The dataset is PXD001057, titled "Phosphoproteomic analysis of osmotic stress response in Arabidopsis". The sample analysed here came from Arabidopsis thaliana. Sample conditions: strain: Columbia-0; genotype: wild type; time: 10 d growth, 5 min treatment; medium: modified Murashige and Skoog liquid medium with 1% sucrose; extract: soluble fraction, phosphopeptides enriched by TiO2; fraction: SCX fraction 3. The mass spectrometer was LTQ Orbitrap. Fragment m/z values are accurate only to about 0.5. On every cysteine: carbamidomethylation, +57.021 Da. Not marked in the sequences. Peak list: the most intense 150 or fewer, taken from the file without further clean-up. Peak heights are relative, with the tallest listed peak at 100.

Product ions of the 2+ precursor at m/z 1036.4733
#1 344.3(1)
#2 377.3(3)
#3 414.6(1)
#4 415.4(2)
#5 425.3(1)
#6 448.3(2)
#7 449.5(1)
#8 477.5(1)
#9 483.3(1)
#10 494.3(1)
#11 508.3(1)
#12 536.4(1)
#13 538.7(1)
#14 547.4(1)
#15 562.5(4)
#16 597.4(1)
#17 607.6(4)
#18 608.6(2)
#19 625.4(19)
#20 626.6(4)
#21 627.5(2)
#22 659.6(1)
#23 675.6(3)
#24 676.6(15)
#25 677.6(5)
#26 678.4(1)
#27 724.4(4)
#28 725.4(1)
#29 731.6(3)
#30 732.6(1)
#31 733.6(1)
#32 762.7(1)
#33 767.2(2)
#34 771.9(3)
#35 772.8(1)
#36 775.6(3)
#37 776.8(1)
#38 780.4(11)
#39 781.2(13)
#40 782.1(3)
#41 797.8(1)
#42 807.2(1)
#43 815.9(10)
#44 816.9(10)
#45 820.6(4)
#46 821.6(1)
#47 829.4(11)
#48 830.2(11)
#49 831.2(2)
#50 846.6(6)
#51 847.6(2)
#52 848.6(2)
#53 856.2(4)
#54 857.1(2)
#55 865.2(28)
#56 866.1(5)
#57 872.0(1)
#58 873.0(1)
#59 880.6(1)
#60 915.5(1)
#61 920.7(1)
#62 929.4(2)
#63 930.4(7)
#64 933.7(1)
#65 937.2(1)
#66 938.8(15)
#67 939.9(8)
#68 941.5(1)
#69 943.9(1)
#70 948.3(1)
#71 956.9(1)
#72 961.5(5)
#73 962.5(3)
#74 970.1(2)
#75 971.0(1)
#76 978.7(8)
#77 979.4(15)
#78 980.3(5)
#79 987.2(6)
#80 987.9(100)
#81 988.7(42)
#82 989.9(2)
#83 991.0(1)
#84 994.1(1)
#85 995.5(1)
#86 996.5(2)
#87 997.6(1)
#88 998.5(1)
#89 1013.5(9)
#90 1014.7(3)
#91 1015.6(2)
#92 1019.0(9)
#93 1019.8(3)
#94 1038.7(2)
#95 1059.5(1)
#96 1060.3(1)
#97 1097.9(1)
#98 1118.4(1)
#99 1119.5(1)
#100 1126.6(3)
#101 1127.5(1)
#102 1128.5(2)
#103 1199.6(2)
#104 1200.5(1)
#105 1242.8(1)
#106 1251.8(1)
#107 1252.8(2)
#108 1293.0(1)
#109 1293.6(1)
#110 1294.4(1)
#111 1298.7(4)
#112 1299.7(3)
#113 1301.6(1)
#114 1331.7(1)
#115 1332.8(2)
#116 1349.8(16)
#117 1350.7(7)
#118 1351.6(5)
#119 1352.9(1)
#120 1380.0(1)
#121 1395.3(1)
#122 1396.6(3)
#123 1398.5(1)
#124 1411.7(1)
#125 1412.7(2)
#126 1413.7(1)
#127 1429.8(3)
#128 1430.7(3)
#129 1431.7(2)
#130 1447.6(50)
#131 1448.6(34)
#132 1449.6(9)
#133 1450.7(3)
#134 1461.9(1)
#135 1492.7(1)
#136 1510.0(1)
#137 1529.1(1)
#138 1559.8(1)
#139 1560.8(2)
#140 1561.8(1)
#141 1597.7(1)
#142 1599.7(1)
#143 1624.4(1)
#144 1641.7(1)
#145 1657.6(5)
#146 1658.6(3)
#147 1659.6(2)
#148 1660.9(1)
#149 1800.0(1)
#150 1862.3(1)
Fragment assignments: 377.3 y3 +TTR | 562.5 y5 +NA | 676.6 y6 +N | 775.6 y7 +V | 846.6 y8 +A | 1013.5 y9 +S(+79.97) | 1126.6 y10 +L | 1447.6 y13 +PGS(+79.97) | 724.4 y13++ | 781.2 y14++ +L | 865.2 y16++ +AP | 625.4 b6 | 1396.6 b13 | 1252.8 y12-H3PO4 | 1349.8 y13-H3PO4 | 1429.8 y13-H2O | 675.6 y13-H3PO4++ | 780.4 y15-H3PO4++ | 815.9 y16-H3PO4++ | 607.6 b6-H2O | 961.5 b10-H3PO4 | 1128.5 b11-H3PO4 | 1298.7 b13-H3PO4 | 829.4 y15++ or y8-NH3 | 987.9 p-H3PO4++ | 608.6 b6-H2O iso1 | 626.6 b6 iso1 | 677.6 y6 iso1 | 776.8 y7 iso1 | 847.6 y8 iso1 | 962.5 b10-H3PO4 iso1 | 1014.7 y9 iso1 | 1127.5 y10 iso1 | 1299.7 b13-H3PO4 iso1 | 1448.6 y13 iso1
Proposed peptides:
* TLEAPLPGS(+79.97)LS(+79.97)AVNNATTR: 99%
Molecular formula: C81H140N24O35P2; Theoretical neutral mass: 2070.9388 Da; Error: -3.3 ppm; Cleavages seen: 10 of 18; Source protein: Acyl-CoA-binding domain-containing protein 4 (ACBP4, Q9MA55); Precursor neutral mass: 2070.932 Da; Residues the ladder does not order: T1-E3, A4-P5, P7-S9, N15-A16, T17-R19